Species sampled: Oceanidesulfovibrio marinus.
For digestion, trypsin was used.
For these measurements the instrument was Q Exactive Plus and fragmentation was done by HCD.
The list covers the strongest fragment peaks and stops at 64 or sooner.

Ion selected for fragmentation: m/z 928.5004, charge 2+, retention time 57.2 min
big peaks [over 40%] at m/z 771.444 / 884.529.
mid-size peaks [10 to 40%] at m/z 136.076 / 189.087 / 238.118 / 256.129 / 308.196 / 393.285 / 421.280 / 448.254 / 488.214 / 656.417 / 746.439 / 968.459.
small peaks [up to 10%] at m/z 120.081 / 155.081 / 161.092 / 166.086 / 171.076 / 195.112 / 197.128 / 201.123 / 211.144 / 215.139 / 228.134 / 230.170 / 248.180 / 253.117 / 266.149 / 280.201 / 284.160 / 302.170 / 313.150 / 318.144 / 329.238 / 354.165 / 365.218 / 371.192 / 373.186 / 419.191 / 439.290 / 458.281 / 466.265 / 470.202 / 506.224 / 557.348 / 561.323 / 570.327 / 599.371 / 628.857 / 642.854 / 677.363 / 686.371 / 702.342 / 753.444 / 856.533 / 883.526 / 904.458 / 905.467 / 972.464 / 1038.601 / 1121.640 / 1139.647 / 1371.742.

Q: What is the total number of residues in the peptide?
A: Peptide length = 15 residues.

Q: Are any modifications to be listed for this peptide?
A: Yes, the peptide is modified: a TMT 6/10/11-plex tag on the N-terminus.

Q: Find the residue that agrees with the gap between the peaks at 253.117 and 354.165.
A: Spacing 101.048 -> threonine (T), residue mass 101.048.

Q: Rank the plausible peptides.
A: [TMT6plex]-VEVVDLPGTYSLTSF - almost certain, 99%

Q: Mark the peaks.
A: [(120.08, "F immonium"), (136.08, "Y immonium"), (155.08, "internal PG"), (161.09, "internal TS-CO"), (166.09, "y1"), (171.08, "internal TS-H2O"), (189.09, "internal TS"), (197.13, "internal LT-H2O"), (201.12, "internal SL"), (211.14, "internal LP"), (215.14, "internal LT"), (230.17, "cleaved tag"), (238.12, "internal PGT-H2O"), (253.12, "y2"), (256.13, "internal PGT"), (284.16, "internal SLT-H2O"), (302.17, "internal SLT"), (329.24, "b1"), (354.17, "y3"), (419.19, "internal PGTY"), (458.28, "b2"), (506.22, "internal PGTYS"), (557.35, "b3"), (656.42, "b4"), (771.44, "b5"), (856.53, "a6"), (884.53, "b6"), (972.46, "y9"), (1038.60, "b8"), (1121.64, "b9-H2O"), (1139.65, "b9"), (1371.74, "b11-H2O")]

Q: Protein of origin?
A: Ferrous iron transport protein B (feoB, A0ABX6NLI3), residues 55 to 69.

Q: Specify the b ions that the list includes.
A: b1, b2, b3, b4, b5, b6, b8 and b9.

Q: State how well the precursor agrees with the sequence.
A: The mass error is +2.4 ppm, as the calculated m/z is 928.4982.

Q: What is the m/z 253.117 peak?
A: m/z 253.117 represents y2, namely the last 2 residues (SF), charge 1+.